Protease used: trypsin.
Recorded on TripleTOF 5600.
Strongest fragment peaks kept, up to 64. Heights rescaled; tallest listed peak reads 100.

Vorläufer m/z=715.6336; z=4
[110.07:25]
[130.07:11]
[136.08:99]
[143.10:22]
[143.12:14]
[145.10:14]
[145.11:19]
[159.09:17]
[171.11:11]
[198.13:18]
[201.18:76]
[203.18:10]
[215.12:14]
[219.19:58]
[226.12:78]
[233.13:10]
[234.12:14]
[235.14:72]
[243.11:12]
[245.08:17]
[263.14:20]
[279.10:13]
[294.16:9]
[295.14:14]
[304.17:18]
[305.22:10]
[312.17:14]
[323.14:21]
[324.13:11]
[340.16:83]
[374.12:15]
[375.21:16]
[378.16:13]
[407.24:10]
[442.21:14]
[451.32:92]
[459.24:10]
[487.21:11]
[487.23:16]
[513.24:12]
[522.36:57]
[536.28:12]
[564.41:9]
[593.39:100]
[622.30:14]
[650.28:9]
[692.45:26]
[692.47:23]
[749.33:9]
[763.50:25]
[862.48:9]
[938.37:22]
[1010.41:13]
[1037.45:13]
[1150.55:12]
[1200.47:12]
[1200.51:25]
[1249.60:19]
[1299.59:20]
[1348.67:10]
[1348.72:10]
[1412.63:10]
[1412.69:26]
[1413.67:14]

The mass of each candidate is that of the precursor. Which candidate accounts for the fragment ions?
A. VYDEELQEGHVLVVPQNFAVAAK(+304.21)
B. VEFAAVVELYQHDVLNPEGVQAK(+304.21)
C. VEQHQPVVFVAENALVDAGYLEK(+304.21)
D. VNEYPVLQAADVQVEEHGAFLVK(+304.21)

A. Ion matches (b and y): 11 for A, 2 for B, 3 for C and 1 for D.

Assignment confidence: 0.99
Ions assigned: 110.07 -> imm(H); 136.08 -> imm(Y); 235.14 -> a2; 263.14 -> b2; 324.13 -> int(EGH); 340.16 -> int(PQN); 374.12 -> int(DEE); 378.16 -> b3; 407.24 -> int(GHVL); 451.32 -> y1; 487.21 -> int(DEEL); 487.23 -> int(PQNF); 522.36 -> y2; 593.39 -> y3; 692.47 -> y4; 749.33 -> b6; 763.50 -> y5; 1200.51 -> b10; 1299.59 -> b11; 1412.69 -> b12